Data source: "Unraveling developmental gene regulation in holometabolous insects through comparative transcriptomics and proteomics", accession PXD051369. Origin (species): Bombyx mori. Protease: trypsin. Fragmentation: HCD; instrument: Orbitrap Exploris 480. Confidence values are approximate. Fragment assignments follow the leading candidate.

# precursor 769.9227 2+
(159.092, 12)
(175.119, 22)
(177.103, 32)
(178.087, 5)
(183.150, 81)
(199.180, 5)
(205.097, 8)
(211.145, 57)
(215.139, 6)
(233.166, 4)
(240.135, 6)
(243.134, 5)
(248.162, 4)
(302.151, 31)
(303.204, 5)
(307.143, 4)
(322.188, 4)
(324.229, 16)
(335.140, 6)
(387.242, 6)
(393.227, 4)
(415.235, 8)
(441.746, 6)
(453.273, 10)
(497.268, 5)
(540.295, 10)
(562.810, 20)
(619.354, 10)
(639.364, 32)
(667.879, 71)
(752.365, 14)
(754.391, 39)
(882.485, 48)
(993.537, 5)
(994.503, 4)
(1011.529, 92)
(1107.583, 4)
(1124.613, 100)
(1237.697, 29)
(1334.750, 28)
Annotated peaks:
* 175.12 = y1
* 177.10 = a2
* 183.15 = internal PI-CO
* 205.10 = b2
* 211.15 = internal PI
* 215.14 = internal IE-CO
* 243.13 = internal IE
* 302.15 = b3
* 322.19 = y2
* 324.23 = internal PII
* 387.24 = a4
* 393.23 = y3
* 415.24 = b4
* 441.75 = y7^2
* 453.27 = internal PIIE
* 497.27 = y8-H2O^2
* 540.30 = y4
* 562.81 = y9^2
* 619.35 = y10^2
* 639.36 = y5
* 667.88 = y11^2
* 754.39 = y6
* 882.49 = y7
* 994.50 = y8-NH3
* 1011.53 = y8
* 1107.58 = y9-NH3
* 1124.61 = y9
* 1237.70 = y10
* 1334.75 = y11
Call: GFPIIEKDVFAFR
Certainty: 99%
Next best: none found
Mods: none
Molecular formula: C75H111N17O18
Calculated mass: 1537.8293 Da
Precursor error: +1.0 ppm
Bond coverage: 11 of 12
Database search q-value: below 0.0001
Observed mass: 1537.831 Da
Residues the ladder does not order: G1-F2